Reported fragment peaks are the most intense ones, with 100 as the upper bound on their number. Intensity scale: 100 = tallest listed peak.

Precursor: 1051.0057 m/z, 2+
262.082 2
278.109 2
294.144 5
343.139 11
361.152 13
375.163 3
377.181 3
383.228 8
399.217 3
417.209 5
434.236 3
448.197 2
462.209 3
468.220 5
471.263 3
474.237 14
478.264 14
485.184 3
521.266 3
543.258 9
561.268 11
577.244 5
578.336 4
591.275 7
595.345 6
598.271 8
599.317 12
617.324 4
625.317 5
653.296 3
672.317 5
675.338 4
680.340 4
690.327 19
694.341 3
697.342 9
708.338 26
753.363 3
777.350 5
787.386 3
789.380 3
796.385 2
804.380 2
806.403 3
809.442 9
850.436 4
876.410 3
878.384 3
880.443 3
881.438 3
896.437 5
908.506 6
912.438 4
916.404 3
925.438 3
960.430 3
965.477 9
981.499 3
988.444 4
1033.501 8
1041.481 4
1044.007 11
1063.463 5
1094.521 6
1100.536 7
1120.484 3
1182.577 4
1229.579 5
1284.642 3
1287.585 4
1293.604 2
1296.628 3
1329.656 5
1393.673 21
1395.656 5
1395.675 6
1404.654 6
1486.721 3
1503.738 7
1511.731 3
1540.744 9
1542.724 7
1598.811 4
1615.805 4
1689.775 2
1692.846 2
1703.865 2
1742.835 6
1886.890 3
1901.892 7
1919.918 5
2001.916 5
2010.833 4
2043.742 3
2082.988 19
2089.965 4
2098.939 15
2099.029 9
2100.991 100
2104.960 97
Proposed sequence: VTC[Carbamidomethyl]ISFPTTEDC[Carbamidomethyl]IVAIM[Oxidation]K 99%
Modified residues: carbamidomethylation on C3, carbamidomethylation on C12 and oxidation on M17; Intensity explained: 39%; Cleavages seen: 11 of 17; Organism: Mus musculus; Precursor neutral mass: 2099.997 Da
Assignments: p+ = 2100.991; b6+ = 708.338; y12+ = 1393.673; b6-H2O+ = 690.327; y4+ = 478.264; b4+ = 474.237; b3+ = 361.152; b5+ = 561.268; b3-H2O+ = 343.139; b5-H2O+ = 543.258; y8+ = 965.477; y13+ = 1540.744; y12++ = 697.342; y9+ = 1094.521; y2+ = 294.144; y17+ = 2001.916; a6+ = 680.340; y7+ = 850.436; y11+ = 1296.628; b7-H2O+ = 787.386

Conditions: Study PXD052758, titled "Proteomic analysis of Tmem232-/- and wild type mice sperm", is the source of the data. Biological source: Mus musculus. The sample: material: sperm from caudal epididymis; time: 8 weeks old; multiplexed genotypes: Tmem232 knockout and wild type. The proteins underwent trypsin digestion. Data acquired on timsTOF Pro. Where isotope peaks gave a fragment's charge, it was converted to its singly charged m/z.